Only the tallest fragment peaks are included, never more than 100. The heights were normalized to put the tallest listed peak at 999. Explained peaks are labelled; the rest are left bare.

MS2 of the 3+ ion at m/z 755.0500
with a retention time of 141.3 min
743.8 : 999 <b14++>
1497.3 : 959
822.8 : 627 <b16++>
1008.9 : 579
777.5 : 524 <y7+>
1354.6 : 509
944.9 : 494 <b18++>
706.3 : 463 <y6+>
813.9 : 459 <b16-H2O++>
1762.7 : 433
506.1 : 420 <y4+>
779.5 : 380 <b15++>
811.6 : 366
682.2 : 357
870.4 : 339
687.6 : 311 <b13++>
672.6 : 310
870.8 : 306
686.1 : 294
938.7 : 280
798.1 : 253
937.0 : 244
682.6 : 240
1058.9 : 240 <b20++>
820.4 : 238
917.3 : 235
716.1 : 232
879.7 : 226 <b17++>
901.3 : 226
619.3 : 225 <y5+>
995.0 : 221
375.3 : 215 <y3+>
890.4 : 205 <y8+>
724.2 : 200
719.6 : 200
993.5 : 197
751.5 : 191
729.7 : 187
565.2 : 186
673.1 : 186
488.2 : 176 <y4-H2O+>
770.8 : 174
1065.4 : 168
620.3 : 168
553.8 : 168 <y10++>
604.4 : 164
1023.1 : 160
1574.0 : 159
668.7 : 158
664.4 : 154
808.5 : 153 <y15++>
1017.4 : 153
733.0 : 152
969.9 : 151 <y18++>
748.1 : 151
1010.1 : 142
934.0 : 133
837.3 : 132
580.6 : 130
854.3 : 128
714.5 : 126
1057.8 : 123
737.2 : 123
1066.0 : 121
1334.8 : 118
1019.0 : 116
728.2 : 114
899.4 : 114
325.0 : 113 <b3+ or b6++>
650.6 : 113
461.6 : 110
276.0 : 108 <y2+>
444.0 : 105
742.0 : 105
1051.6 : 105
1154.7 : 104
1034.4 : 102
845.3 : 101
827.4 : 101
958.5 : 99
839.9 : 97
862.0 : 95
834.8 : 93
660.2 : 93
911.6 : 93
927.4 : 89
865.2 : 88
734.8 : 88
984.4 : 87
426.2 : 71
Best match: NPISVHPDTPVSEIASLMVEK, near certain, 99%
Modified residues: none; Calculated monoisotopic mass: 2262.1566 Da; Mass error: -12.5 ppm; Explained intensity: 33%; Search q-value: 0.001; Source protein: CBS domain protein (TOL2_C19190, K0NGM8); Position in protein: 101-121; Organism: Desulfobacula toluolica; Observed mass: 2262.128 Da; Stretches of unproven order: N1-I3, S4-H6, P7-V11, S12-E13

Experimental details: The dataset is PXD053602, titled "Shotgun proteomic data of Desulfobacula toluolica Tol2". Sample origin: Desulfobacula toluolica Tol2. Experimental condition: strain: Tol2; material: cells. For digestion, trypsin was used. Recorded on Bruker Daltonics amaZon series. Fragment m/z values are accurate only to about 0.5.